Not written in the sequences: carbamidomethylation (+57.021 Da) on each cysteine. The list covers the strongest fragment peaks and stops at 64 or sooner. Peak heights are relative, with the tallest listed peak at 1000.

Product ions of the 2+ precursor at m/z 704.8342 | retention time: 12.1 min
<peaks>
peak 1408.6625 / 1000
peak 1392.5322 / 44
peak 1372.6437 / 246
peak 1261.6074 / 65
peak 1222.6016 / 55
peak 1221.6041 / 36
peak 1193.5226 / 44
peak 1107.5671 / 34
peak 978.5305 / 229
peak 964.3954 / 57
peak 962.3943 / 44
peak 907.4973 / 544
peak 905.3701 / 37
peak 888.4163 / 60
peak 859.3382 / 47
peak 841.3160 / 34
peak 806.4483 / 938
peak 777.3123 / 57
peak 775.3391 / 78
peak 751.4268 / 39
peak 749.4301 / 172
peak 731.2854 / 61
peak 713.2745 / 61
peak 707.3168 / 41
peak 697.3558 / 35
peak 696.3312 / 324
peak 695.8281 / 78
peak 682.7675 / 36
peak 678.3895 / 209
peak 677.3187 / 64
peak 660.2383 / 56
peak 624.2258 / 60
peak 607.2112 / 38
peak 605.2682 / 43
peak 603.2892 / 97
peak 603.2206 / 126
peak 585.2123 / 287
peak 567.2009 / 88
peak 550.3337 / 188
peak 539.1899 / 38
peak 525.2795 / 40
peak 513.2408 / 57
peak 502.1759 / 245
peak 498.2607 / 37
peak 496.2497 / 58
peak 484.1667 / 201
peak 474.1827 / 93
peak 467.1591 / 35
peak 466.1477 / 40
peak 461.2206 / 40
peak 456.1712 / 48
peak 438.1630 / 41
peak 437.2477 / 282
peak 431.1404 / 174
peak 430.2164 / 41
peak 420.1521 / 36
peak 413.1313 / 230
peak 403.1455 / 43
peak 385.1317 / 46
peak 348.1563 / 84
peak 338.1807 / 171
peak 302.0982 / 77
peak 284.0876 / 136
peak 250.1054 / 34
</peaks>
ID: EGDEATGAQIVYR
Posterior probability: 0.99
Elemental formula: C59H93N17O23; Error: -6.5 ppm; Share of listed intensity explained: 77%; Backbone bonds with an ion: 10 of 12; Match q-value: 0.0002; Cleavage: one end was not made by the enzyme
Fragment annotation:
mz,ion
284.0876,b3-18
302.0982,b3
338.1807,y2
403.1455,a4
413.1313,b4-18
431.1404,b4
437.2477,y3
474.1827,a5
484.1667,b5-18
502.1759,b5
550.3337,y4
585.2123,b6-18
603.2206,b6
603.2892,y11-17(2+)
660.2383,b7
678.3895,y5
695.8281,p-18(2+)
696.3312,p-17(2+)
713.2745,b8-18
731.2854,b8
749.4301,y6
806.4483,y7
841.3160,b9-18
859.3382,b9
907.4973,y8
978.5305,y9
1107.5671,y10
1222.6016,y11
1261.6074,y12-18
1408.6625,p

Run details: Source organism: Akkermansia muciniphila ATCC BAA-835. Sample conditions: strain: ATCC BAA-835; treatment: monoculture; medium: BHI base medium; material: cell pellet; time: 24 h. The proteins had been digested by trypsin. Data were collected on timsTOF Pro.